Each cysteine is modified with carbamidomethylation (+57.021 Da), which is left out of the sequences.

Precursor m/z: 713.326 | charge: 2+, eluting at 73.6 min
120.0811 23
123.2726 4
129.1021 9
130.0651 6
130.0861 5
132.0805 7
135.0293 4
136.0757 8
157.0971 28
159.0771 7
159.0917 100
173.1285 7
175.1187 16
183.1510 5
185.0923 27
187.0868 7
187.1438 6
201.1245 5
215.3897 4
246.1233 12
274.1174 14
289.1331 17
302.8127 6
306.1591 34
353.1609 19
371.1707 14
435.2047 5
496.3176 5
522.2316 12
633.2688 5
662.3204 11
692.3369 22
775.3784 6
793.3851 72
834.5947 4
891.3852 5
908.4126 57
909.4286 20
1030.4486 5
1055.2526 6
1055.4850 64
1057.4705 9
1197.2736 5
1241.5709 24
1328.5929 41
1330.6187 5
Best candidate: PSWFDTGLSEMR
P(correct): 0.99
Competing matches: none in contention
Mods: none
Matched intensity: 82%
Bond coverage: 10 of 11
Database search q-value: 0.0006
From protein: Alpha-crystallin B chain (CRYAB, P02511)
Precursor neutral mass: 1424.637 Da
Order not fixed by the main ion series: G7-L8
Explained peaks: Imm-W 159.0917; y7 793.3851; y9 1055.4850; y8 908.4126; y11 1328.5929; y2 306.1591; a2 157.0971; b2 185.0923; y10 1241.5709; Imm-F 120.0811; y6 692.3369; b3-H2O 353.1609; y2-NH3 289.1331; y1 175.1187; b3 371.1707; internal SW 274.1174; internal SW-CO 246.1233; y4 522.2316; internal TG 159.0771; internal LS-CO 173.1285; y7-H2O 775.3784; y8-NH3 891.3852; internal LS 201.1245; b5 633.2688; y3 435.2047

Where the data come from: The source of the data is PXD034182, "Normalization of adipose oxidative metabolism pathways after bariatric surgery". The origin of the sample is Homo sapiens. Sample details: material: subcutaneous abdominal adipose tissue; clinical group: morbid obesity; time: baseline (at surgery). enzyme=trypsin. Spectra were acquired by HCD fragmentation; the instrument was Q Exactive HF.